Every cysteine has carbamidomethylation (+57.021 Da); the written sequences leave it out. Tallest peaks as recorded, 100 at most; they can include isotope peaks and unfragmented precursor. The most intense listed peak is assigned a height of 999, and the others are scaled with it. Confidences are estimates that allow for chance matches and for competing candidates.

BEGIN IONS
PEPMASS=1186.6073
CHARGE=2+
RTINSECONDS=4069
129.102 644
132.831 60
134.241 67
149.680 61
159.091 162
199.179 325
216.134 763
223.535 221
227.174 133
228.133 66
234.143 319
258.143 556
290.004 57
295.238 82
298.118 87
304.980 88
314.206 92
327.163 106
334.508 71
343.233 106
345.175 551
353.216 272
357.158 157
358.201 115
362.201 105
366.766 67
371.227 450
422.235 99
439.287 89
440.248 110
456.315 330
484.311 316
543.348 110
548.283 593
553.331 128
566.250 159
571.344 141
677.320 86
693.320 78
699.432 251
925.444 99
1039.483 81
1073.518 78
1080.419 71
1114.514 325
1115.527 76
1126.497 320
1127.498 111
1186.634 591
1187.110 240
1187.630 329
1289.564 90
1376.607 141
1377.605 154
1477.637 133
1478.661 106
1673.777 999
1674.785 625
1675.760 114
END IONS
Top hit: LLSGLSKPVTSYSNTFEWQSK, 0.99
Mods: none
Formula: C108H166N26O34
Calculated monoisotopic mass: 2371.2060 Da
Precursor error: -2.5 ppm
Explained intensity: 71%
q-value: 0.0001
Source protein: Mitotic checkpoint serine/threonine-protein kinase BUB1 (Bub1, O08901)
Protein positions: 724-744
Protein's organism: Mus musculus
Observed mass: 2371.200 Da
Peak assignments:
y2 234.143
y3 362.201
y4 548.283
y5 677.320
y7 925.444
y8 1039.483
y9 1126.497
y10 1289.564
y11 1376.607
y12 1477.637
y14 1673.777
y19++ 1073.518
b2 227.174
b3 314.206
b4 371.227
b5 484.311
b6 571.344
b7 699.432
y1-H2O 129.102
y2-H2O 216.134
y3-NH3 345.175
b4-H2O 353.216
b6-H2O 553.331
a2 199.179
a4 343.233
a5 456.315
a6 543.348
int LSG 258.143
Imm-W 159.091
y9 iso1 1127.498
y11 iso1 1377.605
y14 iso1 1674.785

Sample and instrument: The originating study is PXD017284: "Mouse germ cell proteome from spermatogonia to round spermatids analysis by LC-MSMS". Material from Mus musculus was analysed. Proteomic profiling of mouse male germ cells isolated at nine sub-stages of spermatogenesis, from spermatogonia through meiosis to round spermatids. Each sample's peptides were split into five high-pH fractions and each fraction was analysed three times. The sample: material: male germ cells; fraction: fraction 5. The digesting enzyme was trypsin. The measurements used Q Exactive HF as the mass spectrometer and HCD for fragmentation.